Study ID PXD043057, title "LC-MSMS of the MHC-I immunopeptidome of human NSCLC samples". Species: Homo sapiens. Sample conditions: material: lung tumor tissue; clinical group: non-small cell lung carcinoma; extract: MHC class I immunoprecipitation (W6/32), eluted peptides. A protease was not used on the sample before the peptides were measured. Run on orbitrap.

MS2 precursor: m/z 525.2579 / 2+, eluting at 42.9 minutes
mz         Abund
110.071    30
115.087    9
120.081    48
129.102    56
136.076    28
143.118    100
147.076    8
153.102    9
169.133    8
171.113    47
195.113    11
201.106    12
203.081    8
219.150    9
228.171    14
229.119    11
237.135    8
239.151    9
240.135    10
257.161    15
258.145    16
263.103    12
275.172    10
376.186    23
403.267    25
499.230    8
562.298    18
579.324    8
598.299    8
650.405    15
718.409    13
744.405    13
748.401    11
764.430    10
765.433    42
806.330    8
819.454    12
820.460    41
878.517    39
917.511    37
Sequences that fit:
* SSMFDVHVK - 60%
* none of these - 40%
Matched peaks: {"imm. H": 110.071, "imm. F": 120.081, "y1-H2O": 129.102, "a2": 147.076, "y2-H2O": 228.171, "y5-H2O": 579.324, "y6": 744.405}